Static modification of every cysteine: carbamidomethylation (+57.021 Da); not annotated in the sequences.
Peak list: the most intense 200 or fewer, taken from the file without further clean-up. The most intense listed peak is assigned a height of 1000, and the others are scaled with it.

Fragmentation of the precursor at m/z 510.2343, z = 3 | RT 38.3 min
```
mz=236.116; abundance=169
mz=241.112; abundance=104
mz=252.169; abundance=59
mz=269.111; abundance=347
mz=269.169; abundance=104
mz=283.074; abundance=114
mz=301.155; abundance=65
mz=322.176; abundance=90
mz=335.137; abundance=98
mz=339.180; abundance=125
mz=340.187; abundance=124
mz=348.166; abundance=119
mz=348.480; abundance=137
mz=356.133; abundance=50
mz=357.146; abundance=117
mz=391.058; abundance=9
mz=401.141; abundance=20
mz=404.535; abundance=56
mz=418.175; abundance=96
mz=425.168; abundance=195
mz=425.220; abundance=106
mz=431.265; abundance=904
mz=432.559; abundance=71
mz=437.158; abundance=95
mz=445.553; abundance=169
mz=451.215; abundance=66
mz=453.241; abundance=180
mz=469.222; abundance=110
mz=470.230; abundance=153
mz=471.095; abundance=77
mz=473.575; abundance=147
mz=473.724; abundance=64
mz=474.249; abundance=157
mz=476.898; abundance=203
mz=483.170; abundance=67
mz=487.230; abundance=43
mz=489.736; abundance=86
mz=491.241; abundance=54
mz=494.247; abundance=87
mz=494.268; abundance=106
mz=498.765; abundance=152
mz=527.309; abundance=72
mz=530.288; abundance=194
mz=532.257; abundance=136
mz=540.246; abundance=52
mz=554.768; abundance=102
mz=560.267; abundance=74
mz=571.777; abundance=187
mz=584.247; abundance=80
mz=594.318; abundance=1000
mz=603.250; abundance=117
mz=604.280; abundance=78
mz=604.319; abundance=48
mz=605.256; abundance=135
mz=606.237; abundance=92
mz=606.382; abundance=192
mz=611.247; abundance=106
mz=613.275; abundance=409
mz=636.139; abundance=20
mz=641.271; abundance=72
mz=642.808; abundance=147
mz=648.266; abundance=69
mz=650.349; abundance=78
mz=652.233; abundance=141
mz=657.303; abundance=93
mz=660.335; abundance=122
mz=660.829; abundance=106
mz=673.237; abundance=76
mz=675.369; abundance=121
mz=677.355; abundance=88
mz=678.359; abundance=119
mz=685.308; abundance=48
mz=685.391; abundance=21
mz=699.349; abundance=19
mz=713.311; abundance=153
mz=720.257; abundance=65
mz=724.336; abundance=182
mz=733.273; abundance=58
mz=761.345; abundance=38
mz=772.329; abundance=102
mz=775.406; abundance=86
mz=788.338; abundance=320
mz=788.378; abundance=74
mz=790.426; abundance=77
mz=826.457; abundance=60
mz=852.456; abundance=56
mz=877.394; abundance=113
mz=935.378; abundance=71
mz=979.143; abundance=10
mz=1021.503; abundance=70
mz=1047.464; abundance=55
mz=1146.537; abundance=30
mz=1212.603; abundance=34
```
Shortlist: {"MHSLN[Deamidated]GYMYGNLK": "99%"}
Monoisotopic mass: 1527.6850 Da; Mass error: -2.6 ppm; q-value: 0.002; Measured neutral mass: 1527.681 Da; Order taken from the database: M1-H2, Y7-M8, G10-K13
What each peak is: 431.27 y4, 594.32 y5 +Y, 269.11 b2 +MH, 356.13 b3 +S, 469.22 b4 +L, 584.25 b5 +N[Deamidated], 641.27 b6 +G, 935.38 b8 +YM, 451.22 b4-H2O, 241.11 a2, 613.28 a6, 335.14 internal-YGN

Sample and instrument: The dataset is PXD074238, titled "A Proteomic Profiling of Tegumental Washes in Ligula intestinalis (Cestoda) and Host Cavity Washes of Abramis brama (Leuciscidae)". For digestion, trypsin was used. Instrument: timsTOF Pro.